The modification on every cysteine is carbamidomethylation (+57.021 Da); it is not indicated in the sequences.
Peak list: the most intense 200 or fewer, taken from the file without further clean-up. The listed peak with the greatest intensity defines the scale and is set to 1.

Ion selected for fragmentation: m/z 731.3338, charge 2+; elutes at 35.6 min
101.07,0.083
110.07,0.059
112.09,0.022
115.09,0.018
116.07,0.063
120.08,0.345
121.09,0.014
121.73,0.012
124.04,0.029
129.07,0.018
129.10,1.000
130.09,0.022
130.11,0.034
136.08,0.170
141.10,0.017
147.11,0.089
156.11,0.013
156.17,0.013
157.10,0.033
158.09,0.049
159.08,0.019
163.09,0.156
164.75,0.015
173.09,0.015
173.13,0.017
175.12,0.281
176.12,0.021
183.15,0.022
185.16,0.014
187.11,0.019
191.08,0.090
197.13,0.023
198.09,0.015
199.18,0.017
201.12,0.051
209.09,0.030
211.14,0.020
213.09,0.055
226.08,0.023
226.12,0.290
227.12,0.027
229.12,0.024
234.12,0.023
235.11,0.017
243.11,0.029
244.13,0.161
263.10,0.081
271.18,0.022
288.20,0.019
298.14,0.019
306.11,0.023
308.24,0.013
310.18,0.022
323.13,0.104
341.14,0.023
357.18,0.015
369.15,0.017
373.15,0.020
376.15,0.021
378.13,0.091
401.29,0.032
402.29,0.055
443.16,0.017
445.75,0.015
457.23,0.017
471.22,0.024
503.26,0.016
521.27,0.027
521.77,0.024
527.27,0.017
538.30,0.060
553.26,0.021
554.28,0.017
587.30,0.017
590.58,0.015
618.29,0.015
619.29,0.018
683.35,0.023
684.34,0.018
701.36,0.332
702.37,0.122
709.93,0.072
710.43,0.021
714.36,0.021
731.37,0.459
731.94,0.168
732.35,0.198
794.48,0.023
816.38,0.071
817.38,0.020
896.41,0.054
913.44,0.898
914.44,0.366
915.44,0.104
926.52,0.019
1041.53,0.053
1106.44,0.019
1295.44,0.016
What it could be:
1. [Carbamyl]-FDDKPDYSYLR: 99%
Modified residues: carbamylation on the N-terminus; Chemical formula: C66H92N16O22; Monoisotopic mass: 1460.6572 Da; Intensity explained: 47%; Cleavages seen: 9 of 10; Residues whose order the peaks leave open: S8-Y9
Peak annotations: R-17 immonium (112.09), F immonium (120.08), F immonium+i (121.09), Y immonium (136.08), y1-17 (158.09), a1 (163.09), y1 (175.12), y1+i (176.12), b1 (191.08), int PD (213.09), int DK (244.13), y2-17 (271.18), y2 (288.20), b2 (306.11), int PDY (376.15), y7^2 (457.23), y8^2 (521.27), y8^2+i (521.77), y4 (538.30), y5-18 (683.35), y5 (701.36), y5+i (702.37), y6 (816.38), y6+i (817.38), y7-17 (896.41), y7 (913.44), y7+i (914.44), y8 (1041.53)

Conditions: Sample origin: Homo sapiens. The sample: material: lung tissue; clinical group: lung squamous cell carcinoma tumor; method: label-free LC-MS/MS, Q Exactive, basic reversed-phase fractionation; fraction: bRPLC fraction 08. The proteins had been digested by trypsin. The peptide ions were fragmented by HCD.